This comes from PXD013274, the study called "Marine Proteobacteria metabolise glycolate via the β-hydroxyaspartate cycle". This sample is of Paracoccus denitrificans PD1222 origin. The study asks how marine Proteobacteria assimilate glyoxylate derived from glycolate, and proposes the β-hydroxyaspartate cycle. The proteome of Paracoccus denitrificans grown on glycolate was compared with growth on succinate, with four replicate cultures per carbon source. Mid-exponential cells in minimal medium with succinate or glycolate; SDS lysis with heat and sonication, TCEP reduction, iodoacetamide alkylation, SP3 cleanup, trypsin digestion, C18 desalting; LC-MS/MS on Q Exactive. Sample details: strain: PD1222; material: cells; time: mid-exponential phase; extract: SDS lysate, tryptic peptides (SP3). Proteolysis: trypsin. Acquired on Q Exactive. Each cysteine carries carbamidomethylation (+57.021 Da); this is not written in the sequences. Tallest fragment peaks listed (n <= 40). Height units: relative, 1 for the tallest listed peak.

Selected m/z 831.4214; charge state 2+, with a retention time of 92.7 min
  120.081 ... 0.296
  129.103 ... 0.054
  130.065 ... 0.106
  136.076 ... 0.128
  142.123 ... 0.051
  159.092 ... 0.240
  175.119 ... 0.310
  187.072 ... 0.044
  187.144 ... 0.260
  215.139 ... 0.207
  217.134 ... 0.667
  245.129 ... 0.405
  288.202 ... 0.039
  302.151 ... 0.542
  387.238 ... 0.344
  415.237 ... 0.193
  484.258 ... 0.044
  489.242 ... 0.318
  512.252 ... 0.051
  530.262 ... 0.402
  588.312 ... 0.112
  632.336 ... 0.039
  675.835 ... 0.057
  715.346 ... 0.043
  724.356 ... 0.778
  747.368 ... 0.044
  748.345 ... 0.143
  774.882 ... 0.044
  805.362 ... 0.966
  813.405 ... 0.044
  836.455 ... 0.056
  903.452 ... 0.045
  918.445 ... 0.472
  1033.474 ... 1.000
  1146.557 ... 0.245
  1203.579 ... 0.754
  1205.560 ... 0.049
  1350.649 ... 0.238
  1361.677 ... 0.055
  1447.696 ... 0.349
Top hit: LTPFGIDIGCVGQER (prob. 99%)
Mods: only the fixed ones | Chemical formula: C72H116N20O23S | Precursor mass error: +2.4 ppm | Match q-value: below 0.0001 | Species: Paracoccus denitrificans | Precursor neutral mass: 1660.828 Da | Order not fixed by the main ion series: G12-E14
What each peak is: immonium F (120.081), y1 (175.119), a2 (187.144), b2 (215.139), int(PF-CO) (217.134), int(PF) (245.129), int(PFG) (302.151), int(PFGI) (415.237), y4 (489.242), int(PFGID) (530.262), y5 (588.312), y12++ (675.835), y13-H2O++ (715.346), y13++ (724.356), y6 (748.345), y14++ (774.882), y7 (805.362), y8 (918.445), y9 (1033.474), y10 (1146.557), y11 (1203.579), y12 (1350.649), y13 (1447.696)